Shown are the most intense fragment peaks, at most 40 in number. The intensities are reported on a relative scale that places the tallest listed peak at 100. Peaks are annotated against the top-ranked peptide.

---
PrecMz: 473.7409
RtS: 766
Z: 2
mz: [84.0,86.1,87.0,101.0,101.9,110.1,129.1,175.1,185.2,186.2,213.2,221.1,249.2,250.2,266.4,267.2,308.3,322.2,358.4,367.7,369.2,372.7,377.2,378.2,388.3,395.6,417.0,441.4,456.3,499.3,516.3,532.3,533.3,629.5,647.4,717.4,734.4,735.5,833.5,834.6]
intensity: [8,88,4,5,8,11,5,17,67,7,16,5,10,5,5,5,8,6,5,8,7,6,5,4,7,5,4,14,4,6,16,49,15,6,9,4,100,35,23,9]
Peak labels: 175.1: y1 +R, 369.2: y3 +GH, 532.3: y4 +Y, 647.4: y5 +D, 734.4: y6 +S, 367.7: y6^2, 833.5: y7 +V, 213.2: b2 +IV, 629.5: y5-H2O, 717.4: y6-NH3, 185.2: a2, 110.1: imm. H, 533.3: y4 13C, 735.5: y6 13C, 834.6: y7 13C
Proposed sequence: IVSDYGHR (0.99)
Modified residues: none | Molecular formula: C41H63N13O13 | Matched intensity: 61% | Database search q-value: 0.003 | Taxon: Toxoplasma gondii | Order not fixed by the main ion series: G6-H7

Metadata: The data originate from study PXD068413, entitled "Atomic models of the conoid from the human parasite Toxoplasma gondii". Material from Toxoplasma gondii was analysed. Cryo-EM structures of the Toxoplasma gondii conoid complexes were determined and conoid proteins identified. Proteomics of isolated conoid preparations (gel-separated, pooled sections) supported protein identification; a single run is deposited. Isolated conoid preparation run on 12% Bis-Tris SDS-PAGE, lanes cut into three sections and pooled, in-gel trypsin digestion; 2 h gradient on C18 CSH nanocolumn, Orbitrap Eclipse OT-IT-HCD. The digestion used trypsin. The instrument was Orbitrap Eclipse. Low-resolution MS/MS; allow 0.5 m/z on fragment masses.